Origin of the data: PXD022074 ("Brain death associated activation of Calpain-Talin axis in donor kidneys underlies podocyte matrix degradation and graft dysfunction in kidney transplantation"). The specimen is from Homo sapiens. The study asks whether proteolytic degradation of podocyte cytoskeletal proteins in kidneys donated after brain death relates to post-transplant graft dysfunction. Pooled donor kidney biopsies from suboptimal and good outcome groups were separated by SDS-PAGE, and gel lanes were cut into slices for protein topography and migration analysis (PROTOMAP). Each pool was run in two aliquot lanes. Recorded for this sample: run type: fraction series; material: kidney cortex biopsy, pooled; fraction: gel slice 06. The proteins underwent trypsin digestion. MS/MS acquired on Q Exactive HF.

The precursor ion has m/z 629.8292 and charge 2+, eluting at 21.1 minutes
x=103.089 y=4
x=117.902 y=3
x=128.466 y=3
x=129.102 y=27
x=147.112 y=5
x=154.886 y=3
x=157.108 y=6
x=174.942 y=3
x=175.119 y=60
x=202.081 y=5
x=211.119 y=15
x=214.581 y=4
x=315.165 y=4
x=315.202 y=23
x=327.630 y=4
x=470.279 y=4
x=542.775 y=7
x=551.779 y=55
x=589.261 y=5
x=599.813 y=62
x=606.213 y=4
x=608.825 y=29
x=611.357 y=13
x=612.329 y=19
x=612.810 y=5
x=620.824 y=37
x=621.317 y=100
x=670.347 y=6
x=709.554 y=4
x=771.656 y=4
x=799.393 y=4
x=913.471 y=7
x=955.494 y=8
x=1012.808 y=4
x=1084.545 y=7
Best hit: ARLEAEERER (confidence 98%)
Calculated monoisotopic mass: 1257.6426 Da
Bond coverage: 5 of 9
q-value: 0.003
Protein: Caldesmon (CALD1, Q05682)
Taxon: Homo sapiens
Precursor neutral mass: 1257.644 Da
Residues the ladder does not order: A1-E4, A5-E6
Explained peaks: prec-NH3^2 621.32, y1 175.12, prec-H2O^2 620.82, b2-NH3 211.12, b8 955.49, b9 1084.55, b9^2 542.78, b6 670.35, y1-H2O 157.11, b7 799.39, b4 470.28